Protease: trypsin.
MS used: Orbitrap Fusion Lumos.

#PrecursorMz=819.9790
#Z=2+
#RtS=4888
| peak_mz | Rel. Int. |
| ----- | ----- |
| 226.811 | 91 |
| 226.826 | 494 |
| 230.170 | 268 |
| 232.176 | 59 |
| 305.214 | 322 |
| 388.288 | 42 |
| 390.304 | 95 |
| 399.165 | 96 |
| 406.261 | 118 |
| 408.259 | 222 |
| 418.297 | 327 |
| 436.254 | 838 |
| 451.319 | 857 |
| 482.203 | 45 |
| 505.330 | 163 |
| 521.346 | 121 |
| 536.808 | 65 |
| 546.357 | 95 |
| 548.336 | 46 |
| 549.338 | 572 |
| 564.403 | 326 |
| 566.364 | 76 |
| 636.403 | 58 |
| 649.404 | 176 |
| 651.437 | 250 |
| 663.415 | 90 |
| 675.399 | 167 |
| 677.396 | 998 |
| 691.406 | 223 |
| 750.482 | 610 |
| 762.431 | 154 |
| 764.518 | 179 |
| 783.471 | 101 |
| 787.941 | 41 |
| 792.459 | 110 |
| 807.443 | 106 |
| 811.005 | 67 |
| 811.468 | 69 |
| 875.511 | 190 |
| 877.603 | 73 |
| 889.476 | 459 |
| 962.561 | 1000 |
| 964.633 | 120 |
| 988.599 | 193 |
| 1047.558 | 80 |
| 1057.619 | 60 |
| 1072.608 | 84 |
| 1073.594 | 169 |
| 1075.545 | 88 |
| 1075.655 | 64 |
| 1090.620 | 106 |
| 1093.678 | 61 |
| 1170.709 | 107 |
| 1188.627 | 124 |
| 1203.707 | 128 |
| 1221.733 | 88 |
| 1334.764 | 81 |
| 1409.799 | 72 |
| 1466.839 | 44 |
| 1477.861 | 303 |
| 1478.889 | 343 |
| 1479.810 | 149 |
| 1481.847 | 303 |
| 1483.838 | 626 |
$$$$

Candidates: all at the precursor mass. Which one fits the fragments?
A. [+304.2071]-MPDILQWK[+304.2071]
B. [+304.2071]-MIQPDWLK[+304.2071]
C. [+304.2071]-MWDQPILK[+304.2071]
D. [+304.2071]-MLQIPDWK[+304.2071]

B, that is, [+304.2071]-MIQPDWLK[+304.2071]. Count of matched b and y ions: 4 for A, 11 for B, 6 for C and 8 for D.

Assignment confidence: very high
Marked peaks: 305.214 (whole tag), 399.165 (internal PDW), 408.259 (a1), 436.254 (b1), 451.319 (y1), 521.346 (a2), 536.808 (y6-18^2), 549.338 (b2), 564.403 (y2), 649.404 (a3), 677.396 (b3), 750.482 (y3), 811.468 (precursor-17^2), 889.476 (b5), 962.561 (y5), 1047.558 (a6), 1072.608 (y6-18), 1073.594 (y6-17), 1075.545 (b6), 1090.620 (y6), 1203.707 (y7)